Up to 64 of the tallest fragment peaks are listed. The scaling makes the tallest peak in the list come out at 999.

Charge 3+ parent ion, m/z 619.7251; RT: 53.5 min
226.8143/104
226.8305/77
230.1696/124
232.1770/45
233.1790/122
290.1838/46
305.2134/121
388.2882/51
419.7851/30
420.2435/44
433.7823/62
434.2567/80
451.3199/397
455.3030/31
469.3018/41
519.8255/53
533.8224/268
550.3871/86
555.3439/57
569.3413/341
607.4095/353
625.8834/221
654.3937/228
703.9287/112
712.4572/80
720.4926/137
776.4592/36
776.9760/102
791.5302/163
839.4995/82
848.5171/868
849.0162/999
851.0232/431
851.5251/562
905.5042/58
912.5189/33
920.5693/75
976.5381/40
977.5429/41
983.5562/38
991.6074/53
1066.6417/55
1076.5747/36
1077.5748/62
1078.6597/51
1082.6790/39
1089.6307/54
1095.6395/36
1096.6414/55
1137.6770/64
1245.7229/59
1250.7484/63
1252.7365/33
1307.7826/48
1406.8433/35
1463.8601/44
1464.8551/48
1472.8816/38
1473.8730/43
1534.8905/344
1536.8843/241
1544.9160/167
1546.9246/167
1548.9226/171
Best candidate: (tmtpro)-EK(tmtpro)AEALGVK(tmtpro), probability 99%
Precursor error: -1.0 ppm; Share of listed intensity explained: 35%; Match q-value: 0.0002; From protein: DNA topoisomerase 1 (topA, Q6MP96); Location: 892-900
What each peak is:
whole tag 305.2134
b2²⁺ 433.7823
b1 434.2567
y1 451.3199
b3²⁺ 469.3018
b4²⁺ 533.8224
y2 550.3871
b5²⁺ 569.3413
y3 607.4095
b6²⁺ 625.8834
b7²⁺ 654.3937
b8²⁺ 703.9287
y8²⁺ 712.4572
y4 720.4926
y5 791.5302
y6 920.5693
y7 991.6074
b4 1066.6417
b5 1137.6770
b6 1250.7484
b7 1307.7826
b8 1406.8433

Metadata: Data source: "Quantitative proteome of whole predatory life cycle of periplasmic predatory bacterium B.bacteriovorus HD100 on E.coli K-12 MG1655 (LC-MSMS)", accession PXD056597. Sample origin: Bdellovibrio bacteriovorus HD100. Recorded for this sample: strain: HD100 and K-12 MG1655; material: cell pellet; genotype: wild type; medium: Ca/HEPES buffer. The peptides result from digestion with trypsin. Measured on Orbitrap Fusion Lumos.